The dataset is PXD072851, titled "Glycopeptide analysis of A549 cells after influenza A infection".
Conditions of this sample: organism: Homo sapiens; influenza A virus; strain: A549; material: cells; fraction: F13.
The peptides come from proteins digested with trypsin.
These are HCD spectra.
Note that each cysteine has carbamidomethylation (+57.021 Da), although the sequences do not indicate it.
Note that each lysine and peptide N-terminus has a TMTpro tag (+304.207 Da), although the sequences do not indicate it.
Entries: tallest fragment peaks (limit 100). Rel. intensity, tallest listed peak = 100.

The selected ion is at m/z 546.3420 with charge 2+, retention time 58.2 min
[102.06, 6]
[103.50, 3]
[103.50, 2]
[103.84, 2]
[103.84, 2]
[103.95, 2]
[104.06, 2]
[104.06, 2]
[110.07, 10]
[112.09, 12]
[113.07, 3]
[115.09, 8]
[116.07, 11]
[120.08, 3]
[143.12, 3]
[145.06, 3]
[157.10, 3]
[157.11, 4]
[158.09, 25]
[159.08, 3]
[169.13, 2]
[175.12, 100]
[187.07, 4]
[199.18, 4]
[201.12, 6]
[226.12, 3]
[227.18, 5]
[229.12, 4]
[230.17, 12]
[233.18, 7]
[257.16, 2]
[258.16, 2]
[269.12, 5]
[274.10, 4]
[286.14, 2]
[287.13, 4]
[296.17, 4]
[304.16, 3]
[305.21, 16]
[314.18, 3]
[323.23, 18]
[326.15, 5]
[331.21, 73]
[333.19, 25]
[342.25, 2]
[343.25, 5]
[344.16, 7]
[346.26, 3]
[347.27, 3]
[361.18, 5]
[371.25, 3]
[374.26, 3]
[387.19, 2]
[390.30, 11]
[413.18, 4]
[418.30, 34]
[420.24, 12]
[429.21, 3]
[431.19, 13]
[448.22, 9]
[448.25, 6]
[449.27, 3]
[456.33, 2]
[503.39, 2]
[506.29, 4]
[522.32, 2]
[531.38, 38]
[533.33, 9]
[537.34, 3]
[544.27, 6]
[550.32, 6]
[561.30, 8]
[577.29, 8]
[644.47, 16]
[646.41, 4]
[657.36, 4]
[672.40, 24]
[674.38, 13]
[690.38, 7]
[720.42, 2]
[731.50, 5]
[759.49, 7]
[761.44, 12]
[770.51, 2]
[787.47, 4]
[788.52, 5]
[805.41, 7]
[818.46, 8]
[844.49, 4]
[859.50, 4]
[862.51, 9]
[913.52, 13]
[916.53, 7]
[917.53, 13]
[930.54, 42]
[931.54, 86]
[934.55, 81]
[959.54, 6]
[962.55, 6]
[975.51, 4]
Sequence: LLLSGER 99%
PTMs: only the fixed ones | Formula: C42[13C]7H87N11[15N]2O14 | Precursor error: +2.1 ppm | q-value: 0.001 | Observed mass: 1090.669 Da
Fragment annotation:
y1 175.12
b2 531.38
b1 418.30
y1-NH3 158.09
intact tag 305.21
b3 644.47
y6 674.38
y4-NH3 431.19
R-NH3 immonium 112.09
a1 390.30
y4 448.22
y5 561.30
y3-NH3 344.16
E immonium 102.06
y5-NH3 544.27
y3 361.18
b5 788.52
b4 731.50
y2-NH3 287.13
int. SGE 274.10
y6-NH3 657.36
y1-H2O 157.11
prec-H2O++ 537.34
y2 304.16
a2 503.39
b5-H2O 770.51
int. LSGE 387.19
Further peaks fit a co-eluting peptide: DILDGVR/2 at m/z 546.32, with y3 331.21, b2 533.33, b3 646.41, y6 672.40, b4 761.44, b5 818.46, b6 917.53